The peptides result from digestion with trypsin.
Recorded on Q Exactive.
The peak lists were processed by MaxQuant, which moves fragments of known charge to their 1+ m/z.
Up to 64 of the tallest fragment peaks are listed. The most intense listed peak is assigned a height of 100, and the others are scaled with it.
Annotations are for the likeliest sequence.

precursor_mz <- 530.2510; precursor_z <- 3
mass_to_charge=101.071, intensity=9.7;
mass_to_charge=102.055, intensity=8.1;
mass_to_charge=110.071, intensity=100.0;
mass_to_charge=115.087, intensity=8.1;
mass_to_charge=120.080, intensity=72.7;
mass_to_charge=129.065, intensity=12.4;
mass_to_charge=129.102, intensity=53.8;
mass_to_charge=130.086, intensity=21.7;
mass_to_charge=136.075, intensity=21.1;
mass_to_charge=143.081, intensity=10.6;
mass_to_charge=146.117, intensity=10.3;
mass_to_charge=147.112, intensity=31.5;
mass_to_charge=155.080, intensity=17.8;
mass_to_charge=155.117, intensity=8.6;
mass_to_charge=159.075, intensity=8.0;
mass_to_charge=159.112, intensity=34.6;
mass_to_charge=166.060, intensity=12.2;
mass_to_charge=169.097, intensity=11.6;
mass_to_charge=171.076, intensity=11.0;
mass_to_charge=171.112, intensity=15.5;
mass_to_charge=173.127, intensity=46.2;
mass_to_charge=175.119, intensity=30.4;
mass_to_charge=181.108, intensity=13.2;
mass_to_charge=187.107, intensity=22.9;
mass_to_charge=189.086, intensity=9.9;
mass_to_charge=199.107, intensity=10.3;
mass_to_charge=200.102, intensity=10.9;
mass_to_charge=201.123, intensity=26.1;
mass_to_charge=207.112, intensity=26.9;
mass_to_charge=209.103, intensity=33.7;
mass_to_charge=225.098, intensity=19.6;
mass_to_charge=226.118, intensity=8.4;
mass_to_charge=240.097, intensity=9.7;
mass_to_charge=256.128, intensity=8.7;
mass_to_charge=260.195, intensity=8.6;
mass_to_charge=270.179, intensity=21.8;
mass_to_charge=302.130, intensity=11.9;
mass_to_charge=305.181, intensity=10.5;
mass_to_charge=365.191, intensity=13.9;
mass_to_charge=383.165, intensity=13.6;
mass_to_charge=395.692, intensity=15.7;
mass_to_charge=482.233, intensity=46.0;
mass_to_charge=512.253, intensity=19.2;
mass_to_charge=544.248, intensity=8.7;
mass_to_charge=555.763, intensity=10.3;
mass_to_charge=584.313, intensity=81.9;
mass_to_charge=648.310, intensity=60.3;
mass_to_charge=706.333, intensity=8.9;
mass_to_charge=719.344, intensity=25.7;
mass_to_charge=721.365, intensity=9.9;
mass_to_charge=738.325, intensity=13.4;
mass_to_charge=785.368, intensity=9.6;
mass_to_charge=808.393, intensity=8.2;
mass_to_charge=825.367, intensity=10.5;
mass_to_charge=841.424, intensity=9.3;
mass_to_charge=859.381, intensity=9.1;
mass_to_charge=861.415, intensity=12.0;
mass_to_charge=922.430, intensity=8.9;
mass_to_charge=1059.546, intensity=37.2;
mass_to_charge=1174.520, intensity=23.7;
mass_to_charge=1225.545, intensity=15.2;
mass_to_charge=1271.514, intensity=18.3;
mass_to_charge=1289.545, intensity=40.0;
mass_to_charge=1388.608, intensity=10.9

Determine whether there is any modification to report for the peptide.
Yes, report oxidation on M11.

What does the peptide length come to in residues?
14 residues.

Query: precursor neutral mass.
A neutral mass of 1587.731 Da follows from (m/z − 1.00728) × 3.

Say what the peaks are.
mz,ion
175.12,y1
648.31,y5
785.37,y6
544.25,y9^2
1174.52,y10
1289.55,y11
1388.61,y12
738.33,y13^2
201.12,b2
584.31,y5-64
721.37,y6-64
512.25,y9-64^2
1225.55,y11-64
706.33,y13-64^2
173.13,a2
302.13,internal-SVD
101.07,imm Q
110.07,imm H

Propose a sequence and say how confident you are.
1. LSVDSTNSHPM(ox)TQR, secure, 99%

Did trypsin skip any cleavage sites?
No, none.